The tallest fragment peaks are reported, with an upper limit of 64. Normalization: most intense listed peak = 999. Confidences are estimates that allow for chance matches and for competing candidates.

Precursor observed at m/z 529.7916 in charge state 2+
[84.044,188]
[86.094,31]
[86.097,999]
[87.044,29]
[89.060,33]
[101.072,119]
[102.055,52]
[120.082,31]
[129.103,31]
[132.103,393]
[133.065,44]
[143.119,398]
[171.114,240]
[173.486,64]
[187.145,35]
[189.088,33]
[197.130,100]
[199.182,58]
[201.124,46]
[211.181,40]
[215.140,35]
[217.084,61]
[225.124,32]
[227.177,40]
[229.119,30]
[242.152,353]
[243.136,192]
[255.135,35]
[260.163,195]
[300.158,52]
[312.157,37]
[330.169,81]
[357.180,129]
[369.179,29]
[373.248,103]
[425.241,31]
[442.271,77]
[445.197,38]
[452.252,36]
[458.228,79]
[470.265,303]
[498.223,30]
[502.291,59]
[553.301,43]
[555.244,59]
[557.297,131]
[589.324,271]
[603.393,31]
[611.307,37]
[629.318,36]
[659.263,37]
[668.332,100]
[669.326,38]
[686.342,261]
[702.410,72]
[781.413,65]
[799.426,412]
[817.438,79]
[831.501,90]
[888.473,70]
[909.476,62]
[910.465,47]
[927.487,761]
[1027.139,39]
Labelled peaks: 132.10 (y1); 260.16 (y2); 373.25 (y3); 502.29 (y4); 589.32 (y5); 702.41 (y6); 817.44 (y7); 888.47 (y8); 171.11 (b2); 242.15 (b3); 357.18 (b4); 470.27 (b5); 557.30 (b6); 686.34 (b7); 799.43 (b8); 927.49 (b9); 243.14 (y2-NH3); 452.25 (b5-H2O); 668.33 (b7-H2O); 781.41 (b8-H2O); 909.48 (b9-H2O); 910.47 (b9-NH3); 143.12 (a2); 442.27 (a5); 189.09 (int(SE-CO)); 201.12 (int(LS)); 217.08 (int(SE)); 229.12 (int(DL)); 300.16 (int(LAD)); 312.16 (int(LSE-H2O)); 330.17 (int(LSE)); 445.20 (int(DLSE)); 458.23 (int(SELQ)); 84.04 (immonium E-H2O); 86.10 (immonium L/I); 101.07 (immonium Q); 102.06 (immonium E)
Proposed sequence: GLADLSELQL
Probability correct: 99%
Modified residues: none
Monoisotopic mass: 1057.5655 Da
Matched intensity: 85%
Cleavages seen: 8 of 9
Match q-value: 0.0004
Protein's organism: Homo sapiens
Measured neutral mass: 1057.569 Da
Order taken from the database: G1-L2

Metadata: Sample from Homo sapiens. The sample: run type: fraction series; strain: SK-N-MC expressing HLA-A*02:01; material: cells; health: Ewing sarcoma; treatment: untreated; extract: HLA class I peptides (bb7.2 immunoprecipitation); fraction: 2. Protease treatment was omitted before the peptides were measured. Which instrument? Orbitrap Fusion.